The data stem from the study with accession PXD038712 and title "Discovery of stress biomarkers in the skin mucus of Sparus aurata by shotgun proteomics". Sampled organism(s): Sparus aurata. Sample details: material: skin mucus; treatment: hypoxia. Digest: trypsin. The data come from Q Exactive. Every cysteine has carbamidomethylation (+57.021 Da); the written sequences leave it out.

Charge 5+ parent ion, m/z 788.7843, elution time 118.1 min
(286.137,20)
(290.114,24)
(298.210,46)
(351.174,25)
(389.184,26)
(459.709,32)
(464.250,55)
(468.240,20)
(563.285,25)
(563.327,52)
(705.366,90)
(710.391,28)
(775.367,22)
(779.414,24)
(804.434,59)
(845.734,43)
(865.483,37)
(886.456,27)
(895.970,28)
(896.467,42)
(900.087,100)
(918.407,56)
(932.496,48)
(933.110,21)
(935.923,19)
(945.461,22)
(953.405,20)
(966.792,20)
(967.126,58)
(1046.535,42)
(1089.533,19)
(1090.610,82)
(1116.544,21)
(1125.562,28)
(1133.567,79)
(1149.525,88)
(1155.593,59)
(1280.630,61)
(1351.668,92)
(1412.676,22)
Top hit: VHNLVFSSSATVYGDPQRLPIDEQHPVGGCTNPYGK
How sure: 90%
Other possibilities: n/a
Chemical formula: C173H263N49O55S | Error: -4.0 ppm | Share of listed intensity explained: 35% | Backbone bonds with an ion: 10 of 35 | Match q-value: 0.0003 | Observed mass: 3938.885 Da
Interpreted peaks: y4 (464.250) | y9 (953.405) | y11 +PV (1149.525) | y23^3+ (845.734) | y24^3+ +Y (900.087) | y25^3+ +V (933.110) | y26^3+ +T (966.792) | b3 +VHN (351.174) | b5 +LV (563.327) | b6 +F (710.391) | b7-H2O (779.414) | b11-H2O (1125.562) | b11-H2O^2+ (563.285) | y26^3+ isotope (967.126)